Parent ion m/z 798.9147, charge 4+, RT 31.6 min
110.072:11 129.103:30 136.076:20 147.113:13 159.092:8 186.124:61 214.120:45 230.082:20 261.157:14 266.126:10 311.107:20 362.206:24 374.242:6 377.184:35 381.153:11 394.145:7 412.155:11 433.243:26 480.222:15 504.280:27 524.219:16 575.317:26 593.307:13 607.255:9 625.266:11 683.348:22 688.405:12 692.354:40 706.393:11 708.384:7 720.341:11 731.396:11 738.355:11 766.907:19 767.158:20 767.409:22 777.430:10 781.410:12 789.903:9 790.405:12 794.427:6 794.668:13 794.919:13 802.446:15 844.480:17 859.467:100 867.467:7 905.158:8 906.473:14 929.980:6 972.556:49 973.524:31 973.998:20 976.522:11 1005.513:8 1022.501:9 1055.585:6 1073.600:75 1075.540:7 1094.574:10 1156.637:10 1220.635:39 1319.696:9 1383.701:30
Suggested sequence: AGHDVILAEVNKSNLTDEQWKIVEEAGVK
How sure: 0.90
Modifications: none
Precursor mass error: -5.2 ppm
Intensity explained: 26%
Backbone bonds with an ion: 15 of 28
Protein match: H(2)-forming methylenetetrahydromethanopterin dehydrogenase related protein (hmdII, Q6LWJ3)
Residues: 42-70
Organism: Methanococcus maripaludis
Stretches of unproven order: A1-G2, N11-S13, N14-D17, E18-K21, V23-E25, A26-V28
Fragment ions:
- 129.103: y1-18
- 767.409: y27^4 iso2
- 767.158: y27^4 iso1
- 766.907: y27^4
- 844.480: y8
- 480.222: b5
- 906.473: b9
- 794.919: precursor-17^4 iso1
- 147.113: y1
- 794.668: precursor-17^4
- 593.307: b6
- 381.153: b4
- 110.072: imm. H
- 976.522: y26^3
- 731.396: y7
- 706.393: b7
- 1094.574: y19^2
- 777.430: b8
- 266.126: b3
- 159.092: imm. W
- 905.158: y24^3
- 708.384: y12^2
- 867.467: y23^3
- 794.427: precursor-18^4
- 374.242: y4
- 929.980: y16^2

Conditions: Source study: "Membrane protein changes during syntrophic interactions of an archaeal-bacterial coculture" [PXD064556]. Species listed for the study: Nitratidesulfovibrio vulgaris str. Hildenborough and Methanococcus maripaludis S2. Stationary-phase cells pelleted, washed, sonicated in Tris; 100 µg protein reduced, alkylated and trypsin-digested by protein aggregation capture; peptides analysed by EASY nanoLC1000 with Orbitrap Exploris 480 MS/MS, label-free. Conditions of this sample: material: whole cells; medium: CCMA medium, anaerobic, 37 °C; time: stationary phase. The digestion used trypsin. Acquired on Orbitrap Exploris 480 with HCD.